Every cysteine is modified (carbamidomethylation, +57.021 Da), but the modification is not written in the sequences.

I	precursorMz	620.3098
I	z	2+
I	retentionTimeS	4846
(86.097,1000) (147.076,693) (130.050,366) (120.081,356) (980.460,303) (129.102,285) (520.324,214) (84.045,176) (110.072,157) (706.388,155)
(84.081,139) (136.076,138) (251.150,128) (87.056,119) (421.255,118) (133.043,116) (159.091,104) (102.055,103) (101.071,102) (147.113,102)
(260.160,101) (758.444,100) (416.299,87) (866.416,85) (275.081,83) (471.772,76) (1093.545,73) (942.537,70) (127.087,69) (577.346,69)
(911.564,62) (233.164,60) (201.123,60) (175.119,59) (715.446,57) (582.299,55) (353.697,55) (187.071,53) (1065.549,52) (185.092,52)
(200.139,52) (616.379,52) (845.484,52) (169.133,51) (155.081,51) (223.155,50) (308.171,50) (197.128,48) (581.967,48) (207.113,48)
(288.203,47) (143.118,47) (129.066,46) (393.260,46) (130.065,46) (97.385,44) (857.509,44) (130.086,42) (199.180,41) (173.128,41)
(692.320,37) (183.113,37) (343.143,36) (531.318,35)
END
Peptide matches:
1) HLGIVGECNIQ [very high]
Modifications: only the fixed ones
Chemical formula: C52H86N16O17S
Calculated mass: 1238.6078 Da
Backbone bonds with an ion: 9 of 10
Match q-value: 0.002
Source protein: Carbamoyl-phosphate synthase [ammonia], mitochondrial (CPS1, P31327)
Location: 690-700
Specificity: one end was not made by the enzyme
Residues the ladder does not order: H1-L2
Ion assignments:
* 84.045 = E-H2O immonium
* 86.097 = L/I immonium
* 87.056 = N immonium
* 101.071 = Q immonium
* 102.055 = E immonium
* 110.072 = H immonium
* 129.066 = y1-H2O
* 130.050 = y1-NH3
* 133.043 = C(cam) immonium
* 147.076 = y1
* 187.071 = internal GE
* 223.155 = a2
* 251.150 = b2
* 260.160 = y2
* 275.081 = internal CN
* 308.171 = b3
* 353.697 = b7^2
* 393.260 = a4
* 421.255 = b4
* 520.324 = b5
* 577.346 = b6
* 706.388 = b7
* 866.416 = b8
* 980.460 = b9
* 1065.549 = a10
* 1093.545 = b10

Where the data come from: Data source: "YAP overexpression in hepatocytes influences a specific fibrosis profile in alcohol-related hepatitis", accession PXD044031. The sample was prepared from Homo sapiens. Sample conditions: material: liver tissue; extract: insoluble fraction (RIPA pellet re-extraction). Digestion enzyme: trypsin. MS/MS on Q Exactive Plus, fragmentation by HCD.